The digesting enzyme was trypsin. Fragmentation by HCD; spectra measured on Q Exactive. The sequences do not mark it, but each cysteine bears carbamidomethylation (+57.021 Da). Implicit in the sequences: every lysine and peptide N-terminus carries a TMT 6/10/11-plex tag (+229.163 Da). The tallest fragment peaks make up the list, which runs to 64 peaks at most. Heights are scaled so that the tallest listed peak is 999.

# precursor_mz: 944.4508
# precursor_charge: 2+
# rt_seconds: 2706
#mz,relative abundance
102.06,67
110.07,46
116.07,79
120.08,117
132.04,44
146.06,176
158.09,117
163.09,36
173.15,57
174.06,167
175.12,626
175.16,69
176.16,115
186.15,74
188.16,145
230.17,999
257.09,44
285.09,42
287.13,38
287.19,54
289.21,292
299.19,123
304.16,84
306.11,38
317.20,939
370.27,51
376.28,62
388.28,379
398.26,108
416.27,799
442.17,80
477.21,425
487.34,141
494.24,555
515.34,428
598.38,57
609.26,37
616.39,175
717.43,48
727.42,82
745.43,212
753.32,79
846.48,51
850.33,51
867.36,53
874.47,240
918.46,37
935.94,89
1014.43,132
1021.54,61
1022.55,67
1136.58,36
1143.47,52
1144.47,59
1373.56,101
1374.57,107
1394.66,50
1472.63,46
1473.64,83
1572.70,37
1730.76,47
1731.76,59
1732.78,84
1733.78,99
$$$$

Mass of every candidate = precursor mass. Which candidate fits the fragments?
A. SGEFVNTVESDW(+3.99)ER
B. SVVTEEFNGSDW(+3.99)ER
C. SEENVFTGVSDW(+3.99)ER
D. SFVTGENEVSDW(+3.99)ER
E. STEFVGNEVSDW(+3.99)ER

B
Looking at matched b and y ions, we get 6 for A, 18 for B, 6 for C, 6 for D and 6 for E.

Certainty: fairly confident
What each peak is: 102.06 (imm. E), 120.08 (imm. F), 158.09 (y1-NH3), 175.12 (y1), 230.17 (intact tag), 287.13 (y2-NH3), 289.21 (a1), 304.16 (y2), 306.11 (internal DW(+3.99)), 317.20 (b1), 388.28 (a2), 398.26 (b2-H2O), 416.27 (b2), 477.21 (y3-NH3), 487.34 (a3), 494.24 (y3), 515.34 (b3), 598.38 (b4-H2O), 609.26 (y4), 616.39 (b4), 717.43 (a5), 727.42 (b5-H2O), 745.43 (b5), 753.32 (y6), 846.48 (a6), 850.33 (y7-NH3), 867.36 (y7), 874.47 (b6), 935.94 (prec-NH3(2+)), 1014.43 (y8), 1021.54 (b7), 1022.55 (b7 isotope), 1143.47 (y9), 1144.47 (y9 isotope), 1373.56 (y11), 1374.57 (y11 isotope), 1394.66 (b11), 1472.63 (y12)